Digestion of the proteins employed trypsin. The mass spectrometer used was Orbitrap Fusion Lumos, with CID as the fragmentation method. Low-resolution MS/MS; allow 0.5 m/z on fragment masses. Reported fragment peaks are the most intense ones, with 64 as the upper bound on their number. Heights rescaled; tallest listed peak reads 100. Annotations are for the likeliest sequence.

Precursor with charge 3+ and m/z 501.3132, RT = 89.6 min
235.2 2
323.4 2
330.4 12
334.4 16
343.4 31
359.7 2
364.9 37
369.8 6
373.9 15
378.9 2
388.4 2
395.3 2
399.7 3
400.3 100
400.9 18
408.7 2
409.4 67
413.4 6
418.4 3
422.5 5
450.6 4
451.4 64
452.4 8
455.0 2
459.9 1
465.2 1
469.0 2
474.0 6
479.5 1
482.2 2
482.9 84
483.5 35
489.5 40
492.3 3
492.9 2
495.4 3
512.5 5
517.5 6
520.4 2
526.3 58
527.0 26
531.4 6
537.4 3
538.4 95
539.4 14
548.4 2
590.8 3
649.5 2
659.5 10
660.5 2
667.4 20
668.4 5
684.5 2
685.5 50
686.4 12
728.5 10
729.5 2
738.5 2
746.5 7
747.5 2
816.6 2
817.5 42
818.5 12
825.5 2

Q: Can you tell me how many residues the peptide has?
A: 8 residues.

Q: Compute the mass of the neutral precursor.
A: 1500.918 Da, which is the difference m/z − 1.00728 multiplied by 3.

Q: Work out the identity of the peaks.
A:
451.4 y1
538.4 y2
685.5 y3
343.4 y3(2+)
378.9 y4(2+)
422.5 y5(2+)
418.4 b1
531.4 b2
659.5 b3
330.4 b3(2+)
746.5 b4
373.9 b4(2+)
817.5 b5
409.4 b5(2+)
482.9 b6(2+)
526.3 b7(2+)
520.4 y2-H2O
667.4 y3-H2O
825.5 y5-H2O
728.5 b4-H2O
364.9 b4-H2O(2+)
400.3 b5-H2O(2+)
452.4 y1 isotope
539.4 y2 isotope
660.5 b3 isotope
686.4 y3 isotope
747.5 b4 isotope
818.5 b5 isotope

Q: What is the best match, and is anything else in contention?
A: [TMTpro]-LLQSAFSK[TMTpro]
Reliability: 99%

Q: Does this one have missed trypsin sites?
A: Count: 0.

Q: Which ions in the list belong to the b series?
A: b1, b2, b3, b4, b5, b6 and b7.